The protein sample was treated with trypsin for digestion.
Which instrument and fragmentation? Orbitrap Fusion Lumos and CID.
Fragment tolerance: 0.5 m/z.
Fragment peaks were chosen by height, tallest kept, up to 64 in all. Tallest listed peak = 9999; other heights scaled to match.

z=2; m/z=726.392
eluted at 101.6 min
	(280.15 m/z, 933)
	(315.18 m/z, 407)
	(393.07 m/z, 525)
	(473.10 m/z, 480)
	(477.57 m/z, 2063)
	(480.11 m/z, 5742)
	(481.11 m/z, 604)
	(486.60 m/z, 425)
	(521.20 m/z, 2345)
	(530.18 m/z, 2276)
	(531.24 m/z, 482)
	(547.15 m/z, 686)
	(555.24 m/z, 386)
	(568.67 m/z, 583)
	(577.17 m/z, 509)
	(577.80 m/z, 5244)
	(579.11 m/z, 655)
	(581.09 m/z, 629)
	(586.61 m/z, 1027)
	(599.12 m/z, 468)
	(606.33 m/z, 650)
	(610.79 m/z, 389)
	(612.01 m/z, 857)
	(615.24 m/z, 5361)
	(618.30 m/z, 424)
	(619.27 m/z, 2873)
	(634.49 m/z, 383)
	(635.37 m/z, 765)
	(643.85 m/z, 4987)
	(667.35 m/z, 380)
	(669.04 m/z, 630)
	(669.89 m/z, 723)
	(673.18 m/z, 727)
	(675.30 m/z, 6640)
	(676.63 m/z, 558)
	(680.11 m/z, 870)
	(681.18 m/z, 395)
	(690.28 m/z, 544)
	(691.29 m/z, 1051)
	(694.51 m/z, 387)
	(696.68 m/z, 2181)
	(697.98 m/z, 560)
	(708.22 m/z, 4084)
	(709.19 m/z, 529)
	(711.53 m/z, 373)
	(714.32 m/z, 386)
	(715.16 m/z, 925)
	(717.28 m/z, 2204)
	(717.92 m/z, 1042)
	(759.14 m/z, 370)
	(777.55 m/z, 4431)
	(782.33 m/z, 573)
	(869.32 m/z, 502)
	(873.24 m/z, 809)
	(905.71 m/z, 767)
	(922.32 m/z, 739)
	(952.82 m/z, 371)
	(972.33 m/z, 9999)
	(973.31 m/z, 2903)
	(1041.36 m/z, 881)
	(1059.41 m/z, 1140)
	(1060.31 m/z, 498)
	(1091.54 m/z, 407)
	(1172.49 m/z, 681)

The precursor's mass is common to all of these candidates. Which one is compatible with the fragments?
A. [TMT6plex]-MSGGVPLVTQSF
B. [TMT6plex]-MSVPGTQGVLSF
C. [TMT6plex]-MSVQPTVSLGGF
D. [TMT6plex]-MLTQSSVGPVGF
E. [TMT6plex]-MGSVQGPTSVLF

C, sequence [TMT6plex]-MSVQPTVSLGGF.

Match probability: 0.99
Ions assigned:
- 280.15: y3
- 393.07: y4
- 480.11: y5
- 481.11: y5 M+1
- 547.15: b3
- 579.11: y6
- 675.30: b4
- 680.11: y7
- 681.18: y7 M+1
- 717.28: parent-H2O++
- 777.55: y8
- 873.24: b6
- 972.33: b7
- 973.31: b7 M+1
- 1041.36: b8-H2O
- 1059.41: b8
- 1060.31: b8 M+1
- 1091.54: y11
- 1172.49: b9